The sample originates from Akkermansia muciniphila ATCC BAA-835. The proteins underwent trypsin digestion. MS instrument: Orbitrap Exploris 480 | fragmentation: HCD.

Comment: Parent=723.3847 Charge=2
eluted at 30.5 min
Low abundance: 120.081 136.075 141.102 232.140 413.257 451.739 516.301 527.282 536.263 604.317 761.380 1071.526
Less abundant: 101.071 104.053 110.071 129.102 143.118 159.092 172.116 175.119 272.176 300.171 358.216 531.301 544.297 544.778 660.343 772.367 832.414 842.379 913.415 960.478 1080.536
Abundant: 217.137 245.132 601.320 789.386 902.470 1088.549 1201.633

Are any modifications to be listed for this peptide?
The answer is no.

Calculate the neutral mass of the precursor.
The expression (m/z − 1.00728) × 2 evaluates to 1444.755 Da.

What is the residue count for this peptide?
12 residues in total.

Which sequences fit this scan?
MILWLEENGKGR (99%)

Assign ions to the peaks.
{"104.05": "imm. M", "159.09": "imm. W", "175.12": "y1", "217.14": "a2", "232.14": "y2", "245.13": "b2", "272.18": "int LW-CO", "300.17": "int LW", "358.22": "b3", "413.26": "int ILW", "451.74": "y8++", "516.30": "a4", "531.30": "y5", "536.26": "y9-NH3++", "544.30": "b4", "544.78": "y9++", "601.32": "y10++", "660.34": "y6", "789.39": "y7", "902.47": "y8", "1071.53": "y9-NH3", "1088.55": "y9", "1201.63": "y10"}